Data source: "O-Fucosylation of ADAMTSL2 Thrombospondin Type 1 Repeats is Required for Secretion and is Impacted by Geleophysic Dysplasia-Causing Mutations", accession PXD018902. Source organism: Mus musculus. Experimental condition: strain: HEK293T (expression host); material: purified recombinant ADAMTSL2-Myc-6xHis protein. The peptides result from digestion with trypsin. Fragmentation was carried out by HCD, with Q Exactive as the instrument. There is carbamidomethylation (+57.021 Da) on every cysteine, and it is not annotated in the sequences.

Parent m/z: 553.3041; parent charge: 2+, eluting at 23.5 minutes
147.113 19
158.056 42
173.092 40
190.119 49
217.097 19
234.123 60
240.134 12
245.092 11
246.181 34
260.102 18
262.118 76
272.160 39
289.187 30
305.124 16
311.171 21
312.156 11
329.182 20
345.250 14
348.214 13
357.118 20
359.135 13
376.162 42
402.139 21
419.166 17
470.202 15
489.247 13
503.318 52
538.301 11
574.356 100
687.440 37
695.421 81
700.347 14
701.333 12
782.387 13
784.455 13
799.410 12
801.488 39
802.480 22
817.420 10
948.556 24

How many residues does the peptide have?
It has 10 residues.

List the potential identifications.
[Carbamyl]-NFNIAGTVVK, 85%

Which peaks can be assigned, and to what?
{"y_6": 574.356, "y_5": 503.318, "b_1": 158.056, "y_8": 801.488, "y_7": 687.440, "y_2": 246.181, "y_9": 948.556, "b_3-NH3": 402.139, "AGTV internal": 329.182, "y_1": 147.113, "b_3": 419.166, "b_2": 305.124, "y_3": 345.250, "y_8-NH3": 784.455}

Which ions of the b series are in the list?
b1, b2 and b3.

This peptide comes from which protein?
ADAMTS-like protein 2 (Adamtsl2, Q7TSK7), residues 276 to 285.

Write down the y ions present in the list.
y1, y2, y3, y5, y6, y7, y8 and y9.